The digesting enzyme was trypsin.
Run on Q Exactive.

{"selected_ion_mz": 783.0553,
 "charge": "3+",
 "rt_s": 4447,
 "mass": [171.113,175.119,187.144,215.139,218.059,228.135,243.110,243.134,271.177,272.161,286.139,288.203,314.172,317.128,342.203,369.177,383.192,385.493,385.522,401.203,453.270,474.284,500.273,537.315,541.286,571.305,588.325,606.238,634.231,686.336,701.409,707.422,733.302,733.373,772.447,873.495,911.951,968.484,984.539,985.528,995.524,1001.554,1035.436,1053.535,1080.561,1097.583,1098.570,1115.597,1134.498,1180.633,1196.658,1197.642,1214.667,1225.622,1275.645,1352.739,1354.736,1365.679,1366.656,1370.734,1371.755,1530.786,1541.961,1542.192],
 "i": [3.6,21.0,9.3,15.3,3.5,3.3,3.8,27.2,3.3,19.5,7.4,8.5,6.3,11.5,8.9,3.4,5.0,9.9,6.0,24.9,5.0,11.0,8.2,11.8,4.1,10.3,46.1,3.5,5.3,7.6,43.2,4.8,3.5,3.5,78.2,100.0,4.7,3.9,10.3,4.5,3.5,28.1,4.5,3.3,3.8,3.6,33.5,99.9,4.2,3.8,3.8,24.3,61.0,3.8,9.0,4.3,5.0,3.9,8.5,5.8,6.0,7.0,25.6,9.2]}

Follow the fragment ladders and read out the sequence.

Taking the precursor at m/z 783.0553 with its charge of 3+, we get a neutral mass of 2346.144 Da.

y series, C-terminal residue first, counted from water plus a proton (19.018):
y1 175.119: +156.101 = R
y2 288.203: +113.084 = L/I
y3 474.284: +186.081 = W
y4 588.325: +114.041 = N
y5 701.409: +113.084 = L/I
y6 772.447: +71.038 = A
y7 873.495: +101.048 = T
y8 1001.554: +128.059 = Q
y9 1115.597: +114.043 = N
y10 1214.667: +99.070 = V
y ion 1530.786: +316.119 = a gap consistent with C(+57.02) + R
From the last y ion to the intact peptide (MH+): 816.37 = residues left unassigned

Stepping through the b ions from the N-terminus, beginning from a proton (1.007):
b ion 272.161: +271.154 = residues left unassigned
b ion 401.203: +129.042 = E
b ion 500.273: +99.070 = V
b ion 571.305: +71.032 = A
b ion 686.336: +115.031 = D

Joining the ladders at b 686.336 and y 1530.786: 131.04 = M

From these steps alone: <271.154>EVADM<316.119>VNQTALNWLR. Each L may be isoleucine.

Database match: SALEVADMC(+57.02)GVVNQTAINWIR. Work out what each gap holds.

SAL accounts for the 271.154 gap (calc. 271.153).
C(+57.02)GV accounts for the 316.119 gap (calc. 316.121).
The peptide's calculated mass is 2346.146 Da.

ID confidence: 0.99
Matched peaks:
171.11,int. VA
175.12,y1
215.14,int. LE-CO
218.06,int. C(+57.02)G
228.14,int. IN
243.11,int. NQ
243.13,int. LE
271.18,y2-NH3
272.16,b3
286.14,int. VAD
288.20,y2
314.17,int. ALE
317.13,int. C(+57.02)GV
342.20,int. LEV
383.19,b4-H2O
401.20,b4
474.28,y3
500.27,b5
571.31,b6
588.33,y4
686.34,b7
701.41,y5
772.45,y6
873.50,y7
1001.55,y8
1097.58,y9-H2O
1098.57,y9-NH3
1115.60,y9
1196.66,y10-H2O
1197.64,y10-NH3
1214.67,y10
1352.74,y12-H2O
1530.79,y13